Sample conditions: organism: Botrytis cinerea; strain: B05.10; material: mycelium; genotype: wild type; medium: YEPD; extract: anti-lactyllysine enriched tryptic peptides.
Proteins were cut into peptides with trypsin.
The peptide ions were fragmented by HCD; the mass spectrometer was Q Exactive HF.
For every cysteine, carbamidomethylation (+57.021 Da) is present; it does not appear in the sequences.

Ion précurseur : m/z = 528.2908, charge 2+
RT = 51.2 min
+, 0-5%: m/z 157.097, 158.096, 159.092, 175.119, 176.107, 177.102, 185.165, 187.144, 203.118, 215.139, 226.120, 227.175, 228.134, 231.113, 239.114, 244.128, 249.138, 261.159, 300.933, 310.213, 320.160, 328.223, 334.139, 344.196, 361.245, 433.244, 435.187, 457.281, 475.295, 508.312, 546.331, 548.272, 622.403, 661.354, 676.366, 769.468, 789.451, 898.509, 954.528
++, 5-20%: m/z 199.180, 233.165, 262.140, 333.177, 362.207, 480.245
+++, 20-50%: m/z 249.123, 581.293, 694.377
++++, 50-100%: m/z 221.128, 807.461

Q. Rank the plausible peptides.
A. TFILTFADK, 0.99

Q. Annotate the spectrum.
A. 221.128 [a2] | 807.461 [y7] | 249.123 [b2] | 694.377 [y6] | 581.293 [y5] | 480.245 [y4] | 333.177 [y3] | 362.207 [b3] | 262.140 [y2] | 233.165 [int. FI-28] | 199.180 [int. IL-28] | 227.175 [int. IL] | 344.196 [b3-18] | 433.244 [int. LTFA] | 435.187 [int. TFAD] | 789.451 [y7-18] | 676.366 [y6-18] | 328.223 [int. ILT] | 261.159 [int. FI] | 320.160 [int. TFA] | 187.144 [int. LT-28] | 954.528 [y8] | 215.139 [int. LT] | 310.213 [int. ILT-18] | 334.139 [int. FAD] | 475.295 [b4] | 231.113 [b2-18] | 244.128 [y2-18] | 457.281 [b4-18]

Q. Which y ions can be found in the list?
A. y2, y3, y4, y5, y6, y7 and y8.

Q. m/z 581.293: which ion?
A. m/z: 581.293 | Ion: y5 | Description: the last 5 residues (TFADK), charge 1+

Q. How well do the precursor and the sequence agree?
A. -2.7 ppm, based on a calculated m/z of 528.2922.

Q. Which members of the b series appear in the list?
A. b2, b3 and b4.